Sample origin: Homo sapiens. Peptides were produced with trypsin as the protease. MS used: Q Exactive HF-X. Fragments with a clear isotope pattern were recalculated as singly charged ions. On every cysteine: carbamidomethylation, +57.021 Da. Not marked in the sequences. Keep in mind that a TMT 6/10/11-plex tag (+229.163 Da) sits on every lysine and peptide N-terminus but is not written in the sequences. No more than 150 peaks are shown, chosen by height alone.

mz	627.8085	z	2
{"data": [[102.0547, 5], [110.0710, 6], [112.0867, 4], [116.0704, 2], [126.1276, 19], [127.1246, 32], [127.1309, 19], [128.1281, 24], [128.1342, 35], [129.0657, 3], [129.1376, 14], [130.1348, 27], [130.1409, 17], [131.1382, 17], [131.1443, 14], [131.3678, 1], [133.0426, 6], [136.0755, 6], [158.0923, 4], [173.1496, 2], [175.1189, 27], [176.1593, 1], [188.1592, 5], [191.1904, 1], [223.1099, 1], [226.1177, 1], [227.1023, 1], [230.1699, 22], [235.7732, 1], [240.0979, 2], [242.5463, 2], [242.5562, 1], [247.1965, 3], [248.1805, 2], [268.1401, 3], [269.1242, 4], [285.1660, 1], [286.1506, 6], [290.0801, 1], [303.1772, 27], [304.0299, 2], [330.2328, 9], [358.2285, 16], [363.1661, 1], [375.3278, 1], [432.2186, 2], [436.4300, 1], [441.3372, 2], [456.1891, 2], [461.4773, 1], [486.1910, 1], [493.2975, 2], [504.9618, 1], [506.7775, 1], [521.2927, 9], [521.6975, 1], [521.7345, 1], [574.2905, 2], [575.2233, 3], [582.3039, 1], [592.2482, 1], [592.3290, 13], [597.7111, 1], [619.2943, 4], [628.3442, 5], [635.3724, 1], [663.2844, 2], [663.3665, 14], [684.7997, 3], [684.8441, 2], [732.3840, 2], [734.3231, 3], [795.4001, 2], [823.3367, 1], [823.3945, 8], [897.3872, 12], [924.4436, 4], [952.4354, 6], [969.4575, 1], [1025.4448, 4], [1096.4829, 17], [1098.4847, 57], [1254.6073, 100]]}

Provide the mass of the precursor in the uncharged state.
That works out to 1253.602 Da: (m/z − 1.00728) × 2.

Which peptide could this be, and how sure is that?
QYAACEQR, 99%

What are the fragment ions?
102.0547 [imm E] | 112.0867 [imm R-NH3] | 126.1276 [reporter ion] | 127.1246 [reporter ion] | 127.1309 [reporter ion] | 128.1281 [reporter ion] | 128.1342 [reporter ion] | 129.1376 [reporter ion] | 130.1348 [reporter ion] | 130.1409 [reporter ion] | 131.1382 [reporter ion] | 131.1443 [reporter ion] | 133.0426 [imm C(cam)] | 136.0755 [imm Y] | 158.0923 [y1-NH3] | 175.1189 [y1] | 230.1699 [intact tag] | 285.1660 [y2-H2O] | 286.1506 [y2-NH3] | 303.1772 [y2] | 330.2328 [a1] | 358.2285 [b1] | 432.2186 [y3] | 493.2975 [a2] | 521.2927 [b2] | 575.2233 [y4-NH3] | 592.2482 [y4] | 592.3290 [b3] | 619.2943 [precursor-NH3^2+] | 635.3724 [a4] | 663.2844 [y5] | 663.3665 [b4] | 734.3231 [y6] | 795.4001 [a5] | 823.3945 [b5] | 897.3872 [y7] | 924.4436 [a6] | 952.4354 [b6] | 1254.6073 [precursor]